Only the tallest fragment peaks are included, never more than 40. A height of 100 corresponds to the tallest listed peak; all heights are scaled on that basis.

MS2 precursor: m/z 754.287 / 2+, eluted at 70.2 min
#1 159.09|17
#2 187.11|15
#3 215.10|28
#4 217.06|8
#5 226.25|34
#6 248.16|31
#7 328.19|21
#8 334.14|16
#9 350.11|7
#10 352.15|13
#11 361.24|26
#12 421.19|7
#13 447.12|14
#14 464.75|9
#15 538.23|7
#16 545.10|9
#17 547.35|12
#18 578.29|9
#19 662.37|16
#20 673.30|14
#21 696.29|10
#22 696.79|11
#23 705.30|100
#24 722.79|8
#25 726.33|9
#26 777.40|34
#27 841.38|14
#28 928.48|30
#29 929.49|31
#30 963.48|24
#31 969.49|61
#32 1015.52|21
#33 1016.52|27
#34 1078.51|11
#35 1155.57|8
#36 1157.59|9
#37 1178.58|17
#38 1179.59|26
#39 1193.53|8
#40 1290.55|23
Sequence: M(ox)S(ph)DDWDDSVLTK
Reliability: 0.99
Modified residues: oxidation on M1 and phosphorylation on S2; Monoisotopic mass: 1506.5586 Da; Matched intensity: 39%; Cleavages seen: 8 of 11; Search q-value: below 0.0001
Marked peaks: imm. W 159.09, b2-H3PO4 217.06, y2 248.16, y3 361.24, b4-H3PO4 447.12, b4 545.10, y5 547.35, y6 662.37, precursor-H3PO4²⁺ 705.30, y7 777.40, y8 963.48, y9 1078.51, y10 1193.53

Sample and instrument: This one is from Arabidopsis thaliana. Recorded for this sample: strain: Col-0; genotype: wild type; material: root; treatment: abscisic acid (ABA); dose: 50 µM; time: 0 min; extract: phosphopeptide enrichment (HAMMOC). For digestion, trypsin was used. The instrument in this experiment was Q Exactive; ions were fragmented by HCD.